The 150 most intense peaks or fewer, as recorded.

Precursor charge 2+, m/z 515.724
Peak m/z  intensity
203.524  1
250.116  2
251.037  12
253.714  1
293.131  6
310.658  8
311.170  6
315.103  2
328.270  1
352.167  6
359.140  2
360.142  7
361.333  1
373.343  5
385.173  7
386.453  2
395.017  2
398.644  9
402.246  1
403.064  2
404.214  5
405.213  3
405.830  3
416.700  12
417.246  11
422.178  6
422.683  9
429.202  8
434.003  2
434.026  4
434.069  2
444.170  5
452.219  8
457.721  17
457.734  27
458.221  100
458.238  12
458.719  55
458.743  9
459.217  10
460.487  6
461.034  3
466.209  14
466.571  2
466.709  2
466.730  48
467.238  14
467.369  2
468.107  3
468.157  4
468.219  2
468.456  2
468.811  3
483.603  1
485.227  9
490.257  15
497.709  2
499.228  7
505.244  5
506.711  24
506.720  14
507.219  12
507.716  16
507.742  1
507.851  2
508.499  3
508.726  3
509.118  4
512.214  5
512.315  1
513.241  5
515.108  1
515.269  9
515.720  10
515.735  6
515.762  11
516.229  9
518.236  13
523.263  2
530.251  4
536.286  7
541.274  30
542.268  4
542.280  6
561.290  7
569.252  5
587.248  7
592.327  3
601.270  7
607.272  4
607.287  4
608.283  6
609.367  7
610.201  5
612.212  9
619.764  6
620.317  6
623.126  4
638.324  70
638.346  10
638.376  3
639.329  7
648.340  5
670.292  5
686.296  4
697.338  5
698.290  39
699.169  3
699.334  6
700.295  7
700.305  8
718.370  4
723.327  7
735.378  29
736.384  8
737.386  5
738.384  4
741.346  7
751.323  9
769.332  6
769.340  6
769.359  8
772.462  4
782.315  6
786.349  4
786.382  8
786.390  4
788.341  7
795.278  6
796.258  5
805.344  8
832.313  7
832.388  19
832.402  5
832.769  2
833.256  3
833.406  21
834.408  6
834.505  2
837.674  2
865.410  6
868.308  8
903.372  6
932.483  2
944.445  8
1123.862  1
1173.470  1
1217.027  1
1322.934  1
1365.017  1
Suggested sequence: QS(+79.97)PPHGEAK, probability 99%
Elemental formula: C40H64N13O17P; Share of listed intensity explained: 25%; Backbone bonds with an ion: 4 of 8; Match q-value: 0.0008; Protein: Brefeldin A-inhibited guanine nucleotide-exchange protein 1 (ARFGEF1, Q9Y6D6); Location: 51-59; Taxon: Homo sapiens; Stretches of unproven order: Q1-S2, G6-K9
Ion assignments: y6 638.32; p-H3PO4++ 466.73; y5 541.27; y7 735.38; p-H2O++ 506.72; internal PPHGE 518.24; p-H2O++ isotope 507.22; p++ 515.72; b7-NH3++ 398.64; y7 isotope 736.38; y6-H2O++ 310.66; y6 isotope 639.33; y5 isotope 542.28; y6-H2O 620.32; b7-H2O 795.28; y4 404.21; b5-NH3 610.20; b7-NH3 796.26; y7 2nd isotope 737.39; b8-H3PO4 786.35; y7 3rd isotope 738.38; y5-H2O 523.26

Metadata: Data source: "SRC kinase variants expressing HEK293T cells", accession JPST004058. The sample analysed here came from Homo sapiens. Experimental condition: strain: HEK293T; material: cell lysate; extract: TiO2 phosphopeptide enrichment. Cleaved with trypsin.